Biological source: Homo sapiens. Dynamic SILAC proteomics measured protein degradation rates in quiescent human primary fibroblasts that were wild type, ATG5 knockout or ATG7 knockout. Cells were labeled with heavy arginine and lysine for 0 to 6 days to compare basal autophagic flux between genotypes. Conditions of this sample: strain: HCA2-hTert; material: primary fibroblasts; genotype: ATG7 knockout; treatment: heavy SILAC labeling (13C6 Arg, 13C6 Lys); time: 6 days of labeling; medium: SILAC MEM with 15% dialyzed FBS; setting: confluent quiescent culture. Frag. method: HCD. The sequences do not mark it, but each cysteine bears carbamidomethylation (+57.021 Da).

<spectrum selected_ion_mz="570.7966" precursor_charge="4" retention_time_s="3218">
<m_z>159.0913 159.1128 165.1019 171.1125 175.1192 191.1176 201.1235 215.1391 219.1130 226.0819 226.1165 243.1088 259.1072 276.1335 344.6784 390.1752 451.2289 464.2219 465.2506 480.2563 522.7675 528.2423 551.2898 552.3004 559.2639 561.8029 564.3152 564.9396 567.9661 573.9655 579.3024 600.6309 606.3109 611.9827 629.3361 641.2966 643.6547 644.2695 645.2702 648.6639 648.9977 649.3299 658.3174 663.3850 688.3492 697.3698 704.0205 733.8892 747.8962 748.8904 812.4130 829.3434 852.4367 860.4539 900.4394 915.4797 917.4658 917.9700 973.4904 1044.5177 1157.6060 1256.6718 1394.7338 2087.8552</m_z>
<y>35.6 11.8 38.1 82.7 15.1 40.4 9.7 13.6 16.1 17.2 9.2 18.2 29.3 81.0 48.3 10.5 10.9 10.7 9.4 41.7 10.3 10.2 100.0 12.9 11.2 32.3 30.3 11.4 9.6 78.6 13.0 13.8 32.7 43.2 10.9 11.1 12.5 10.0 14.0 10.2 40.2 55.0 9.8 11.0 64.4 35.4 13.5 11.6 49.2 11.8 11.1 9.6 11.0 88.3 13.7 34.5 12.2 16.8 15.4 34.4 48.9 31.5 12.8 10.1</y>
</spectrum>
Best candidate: VAFQNPQTHVIENLHAAAYR with an M+1 precursor 0.65; or VAFQ(deam)NPQTHVIENLHAAAYR 0.10; or VAFQN(deam)PQTHVIENLHAAAYR 0.10
Taxon: Homo sapiens | Neutral mass: 2279.157 Da (M+1 peak)
Interpreted peaks, taking the likeliest candidate: b2 at 171.1125; y1 at 175.1192; int AF-CO at 191.1176; int AF at 219.1130; int PQ at 226.1165; int QN at 243.1088; int FQ at 276.1335; y6++ at 344.6784; int FQN at 390.1752; int PQTH at 464.2219; y12+++ at 465.2506; y4 at 480.2563; y9++ at 522.7675; y5 at 551.2898; y15+++ at 573.9655; y10++ at 579.3024; y16+++ at 611.9827; y6 at 688.3492; y12++ at 697.3698; y13++ at 747.8962; y15++ at 860.4539; y8 at 915.4797; y16++ at 917.4658; y16++ 13C at 917.9700; y9 at 1044.5177; y10 at 1157.6060; y11 at 1256.6718